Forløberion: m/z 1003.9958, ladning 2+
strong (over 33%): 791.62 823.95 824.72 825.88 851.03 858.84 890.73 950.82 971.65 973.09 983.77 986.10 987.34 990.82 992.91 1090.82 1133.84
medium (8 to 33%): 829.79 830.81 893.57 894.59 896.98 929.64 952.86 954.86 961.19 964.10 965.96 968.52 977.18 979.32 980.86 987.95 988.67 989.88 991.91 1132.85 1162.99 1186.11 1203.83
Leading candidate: SMGLGENDLSIVSFHSVSK
How sure: 0.90
PTMs: none; Formula: C86H139N23O30S; Bonds covered: 4 of 18; Precursor neutral mass: 2005.977 Da
Assignments:
  791.62 y7
  890.73 y8
  1090.82 y10
  1203.83 y11

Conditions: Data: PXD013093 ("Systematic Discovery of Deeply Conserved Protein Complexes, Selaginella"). In terms of species, the sample is from Selaginella moellendorffii. Sample details: run type: fraction series; material: green tissue; extract: native protein extract, size exclusion chromatography; fraction: SEC fraction 26. The proteins had been digested by trypsin. The measurements were made on Orbitrap Fusion Lumos. MS2 resolution: low (0.5 m/z tolerance).